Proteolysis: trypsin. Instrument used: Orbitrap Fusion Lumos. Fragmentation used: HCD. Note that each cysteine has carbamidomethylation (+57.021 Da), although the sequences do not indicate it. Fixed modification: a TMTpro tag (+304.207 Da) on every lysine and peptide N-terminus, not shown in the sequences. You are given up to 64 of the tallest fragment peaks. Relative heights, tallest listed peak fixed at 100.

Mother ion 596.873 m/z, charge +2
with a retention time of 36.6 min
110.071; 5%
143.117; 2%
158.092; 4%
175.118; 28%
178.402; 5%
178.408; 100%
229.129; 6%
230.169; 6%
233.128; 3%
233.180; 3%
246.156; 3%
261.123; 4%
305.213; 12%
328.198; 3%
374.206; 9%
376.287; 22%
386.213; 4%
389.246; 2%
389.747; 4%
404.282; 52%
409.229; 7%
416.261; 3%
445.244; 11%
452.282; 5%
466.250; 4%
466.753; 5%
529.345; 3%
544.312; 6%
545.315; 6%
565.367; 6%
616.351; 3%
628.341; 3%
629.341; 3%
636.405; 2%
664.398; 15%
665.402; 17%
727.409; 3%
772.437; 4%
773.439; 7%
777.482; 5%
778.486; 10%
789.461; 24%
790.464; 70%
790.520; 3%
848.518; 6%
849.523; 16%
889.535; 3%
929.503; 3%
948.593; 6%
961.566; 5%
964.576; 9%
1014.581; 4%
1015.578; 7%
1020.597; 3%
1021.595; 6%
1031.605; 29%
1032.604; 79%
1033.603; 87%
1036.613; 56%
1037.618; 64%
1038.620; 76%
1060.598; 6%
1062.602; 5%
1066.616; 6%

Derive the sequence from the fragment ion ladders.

The 2+ precursor at m/z 596.873 corresponds to a neutral mass of 1191.731 Da.

The y ions, taken from the C-terminus, build up from water plus a proton (19.018):
y1 175.118: +156.100 = R
y2 246.156: +71.038 = A
y4 416.261: +170.105 = possibly A + V, or G + L/I
y5 529.345: +113.084 = L/I
y7 789.461: +260.116 = possibly L/I + M(+15.99), or P + Y
Step from the last y ion to MH+: 403.28 = V with the terminal +304.21

Start at 1.007 (a proton) and follow the b series from the N-terminus:
b1 404.282: +403.275 = V with the terminal +304.21
b3 664.398: +260.116 = possibly L/I + M(+15.99), or P + Y
b4 777.482: +113.084 = L/I
b5 848.518: +71.036 = A
From the last b ion up to MH+ less water: 326.21 = a gap (residues unknown)

Between the cleavages of b 848.518 and y 246.156, by the precursor mass: 99.07 = V

These singly charged ions give only part of the sequence: V<gap 260.116>LAVAR. L = Leu or Ile.

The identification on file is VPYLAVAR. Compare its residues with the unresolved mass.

260.116 = PY (calculated 260.116)
Its calculated mass is 1191.730 Da, and the precursor gives 1191.731.

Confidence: 99%
Annotation:
b1	404.282
y1	175.118
y7	789.461
a1	376.287
b3	664.398
intact tag	305.213
b5	848.518
y2-17	229.129
b4	777.482
y1-17	158.092
y7-17	772.437
y4	416.261
y5	529.345
y3-17	328.198
y2	246.156
a3	636.405